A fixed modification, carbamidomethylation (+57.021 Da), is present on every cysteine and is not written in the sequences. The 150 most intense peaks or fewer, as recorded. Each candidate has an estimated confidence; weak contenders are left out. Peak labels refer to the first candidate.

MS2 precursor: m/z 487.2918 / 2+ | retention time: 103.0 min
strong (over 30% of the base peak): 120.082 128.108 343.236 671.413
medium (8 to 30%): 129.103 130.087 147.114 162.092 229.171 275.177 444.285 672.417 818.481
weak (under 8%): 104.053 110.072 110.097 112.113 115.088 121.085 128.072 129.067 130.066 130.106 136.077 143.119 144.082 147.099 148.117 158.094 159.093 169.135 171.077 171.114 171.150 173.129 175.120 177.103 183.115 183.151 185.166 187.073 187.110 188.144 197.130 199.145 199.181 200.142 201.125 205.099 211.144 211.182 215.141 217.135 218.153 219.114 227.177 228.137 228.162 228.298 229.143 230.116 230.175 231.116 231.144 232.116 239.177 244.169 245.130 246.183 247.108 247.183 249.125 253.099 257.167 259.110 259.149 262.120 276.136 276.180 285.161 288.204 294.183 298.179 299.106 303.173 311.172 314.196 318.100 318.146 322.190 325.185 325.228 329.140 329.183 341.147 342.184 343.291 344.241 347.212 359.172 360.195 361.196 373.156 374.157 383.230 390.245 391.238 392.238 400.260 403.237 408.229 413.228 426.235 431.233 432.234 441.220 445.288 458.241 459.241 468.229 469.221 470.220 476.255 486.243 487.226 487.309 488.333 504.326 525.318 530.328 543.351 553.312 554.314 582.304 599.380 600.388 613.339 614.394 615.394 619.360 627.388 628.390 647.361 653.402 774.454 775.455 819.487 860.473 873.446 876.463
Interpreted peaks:
immonium F	120.082
immonium F isotope	121.085
a1	128.108
internal GA	129.067
y1-H2O	129.103
y1-NH3	130.087
y1-H2O isotope	130.106
internal AV-CO	143.119
y1	147.114
y1 isotope	148.117
internal PV-CO	169.135
internal AV	171.114
internal VT-CO	173.129
internal FG-CO	177.103
internal VT-H2O	183.115
internal PV	197.130
internal VT	201.125
internal FG	205.099
internal GAV	228.137
y2	246.183
a2	275.177
internal FGA	276.136
a2 isotope	276.180
b2-H2O	285.161
internal VTP	298.179
b2	303.173
y3-H2O	325.228
internal GAVT	329.183
b3-H2O	342.184
y3	343.236
y3 isotope	344.241
b3	360.195
b3 isotope	361.196
a4	403.237
b4	431.233
b4 isotope	432.234
y4	444.285
y4 isotope	445.288
y5	543.351
b6-H2O	613.339
y6	614.394
y6 isotope	615.394
y7-H2O	653.402
y7	671.413
y7 isotope	672.417
y8	818.481
y8 isotope	819.487
Match: (ac)-LFGAVTPVK
Estimated confidence: 85%
Alternative assignments: something else (confidence 15%)
Calculated mass: 972.5644 Da | Precursor mass error: +4.7 ppm | Intensity explained: 69% | Bonds covered: 8 of 8 | Order not fixed by the main ion series: none

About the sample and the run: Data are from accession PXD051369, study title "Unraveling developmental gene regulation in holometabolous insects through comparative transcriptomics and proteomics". organism=Bombyx mori. Developmental time course of the silkworm Bombyx mori covering egg, larval, pupal and adult stages, profiled by paired proteomics and 3' RNA-seq from the same whole-animal samples. Five pooled replicates per timepoint were measured by label-free single-shot proteomics to characterise stage-specific protein dynamics and compare them with transcripts and with Drosophila melanogaster. Sample conditions: material: whole animal; time: egg, freshly laid (white); stage: egg. Enzymatic digestion was performed using trypsin. Note that the data were acquired on Orbitrap Exploris 480 with HCD fragmentation.